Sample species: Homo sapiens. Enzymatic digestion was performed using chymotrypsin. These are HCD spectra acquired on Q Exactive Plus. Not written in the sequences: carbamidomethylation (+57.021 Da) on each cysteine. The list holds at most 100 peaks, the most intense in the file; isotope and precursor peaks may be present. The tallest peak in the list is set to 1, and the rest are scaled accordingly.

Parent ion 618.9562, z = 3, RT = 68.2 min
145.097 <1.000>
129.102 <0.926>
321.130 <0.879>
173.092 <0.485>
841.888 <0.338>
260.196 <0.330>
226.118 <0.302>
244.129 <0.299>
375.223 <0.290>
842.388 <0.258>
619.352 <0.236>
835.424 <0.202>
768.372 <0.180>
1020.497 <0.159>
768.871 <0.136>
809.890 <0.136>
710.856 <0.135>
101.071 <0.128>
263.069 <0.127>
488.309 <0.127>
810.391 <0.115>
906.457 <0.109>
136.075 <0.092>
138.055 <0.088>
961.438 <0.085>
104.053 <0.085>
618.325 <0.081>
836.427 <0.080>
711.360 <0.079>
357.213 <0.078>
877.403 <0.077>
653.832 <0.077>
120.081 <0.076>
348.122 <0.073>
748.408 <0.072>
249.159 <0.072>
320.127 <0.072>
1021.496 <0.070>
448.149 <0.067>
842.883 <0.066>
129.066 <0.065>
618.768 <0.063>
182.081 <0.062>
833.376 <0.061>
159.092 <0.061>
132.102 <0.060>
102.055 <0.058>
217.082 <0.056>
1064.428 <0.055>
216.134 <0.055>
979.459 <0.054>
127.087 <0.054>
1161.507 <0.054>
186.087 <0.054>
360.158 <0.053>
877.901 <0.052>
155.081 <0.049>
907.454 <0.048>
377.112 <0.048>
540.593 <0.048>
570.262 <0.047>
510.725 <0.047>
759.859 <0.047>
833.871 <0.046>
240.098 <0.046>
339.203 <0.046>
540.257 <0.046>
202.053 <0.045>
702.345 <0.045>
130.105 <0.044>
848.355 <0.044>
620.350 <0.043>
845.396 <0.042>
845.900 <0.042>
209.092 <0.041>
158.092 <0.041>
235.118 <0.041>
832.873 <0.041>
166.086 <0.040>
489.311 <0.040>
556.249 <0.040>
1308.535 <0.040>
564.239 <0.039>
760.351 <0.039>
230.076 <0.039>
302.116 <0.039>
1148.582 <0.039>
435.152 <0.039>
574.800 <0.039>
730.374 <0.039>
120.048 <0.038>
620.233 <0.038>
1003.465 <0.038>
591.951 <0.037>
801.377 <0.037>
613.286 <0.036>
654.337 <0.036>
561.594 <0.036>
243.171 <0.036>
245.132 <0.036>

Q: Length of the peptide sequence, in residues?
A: Number of residues: 17.

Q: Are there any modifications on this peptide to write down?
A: Yes, record oxidation on M3.

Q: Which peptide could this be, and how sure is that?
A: TAM[+15.9949]DNASKNASEMIDKL - 99%

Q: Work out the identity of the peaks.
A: 102.055: immonium E, 104.053: immonium M, 132.102: y1, 145.097: a2, 155.081: b2-18, 158.092: internal NA-28, 173.092: b2, 186.087: internal NA, 216.134: internal SK, 217.082: internal SE, 230.076: internal DN, 243.171: y2-17, 244.129: internal DK, 245.132: internal MI, 260.196: y2, 263.069: internal M[+15.9949]D, 302.116: b3-18, 320.127: b3, 348.122: internal SEM, 357.213: y3-18, 360.158: internal MID, 375.223: y3, 377.112: internal M[+15.9949]DN, 435.152: b4, 448.149: internal AM[+15.9949]DN, 488.309: y4, 489.311: y4 isotope, 510.725: b10^2+, 561.594: y15^3+, 574.800: y10^2+, 613.286: parent-17^3+, 653.832: y12^2+, 654.337: y12^2+ isotope, 702.345: y13-17^2+, 710.856: y13^2+, 711.360: y13^2+ isotope, 730.374: y6-18, 759.859: y14-17^2+, 768.372: y14^2+, 768.871: y14^2+ isotope, 809.890: y15-64^2+, 810.391: y15-64^2+ isotope, 832.873: y15-18^2+, 833.376: y15-17^2+, 833.871: y15-17^2+ isotope, 835.424: y7, 836.427: y7 isotope, 841.888: y15^2+, 842.388: y15^2+ isotope, 842.883: y15^2+ 2nd isotope, 877.403: y16^2+, 877.901: y16^2+ isotope, 906.457: y8, 907.454: y8 isotope, 1003.465: y9-17, 1020.497: y9, 1021.496: y9 isotope, 1148.582: y10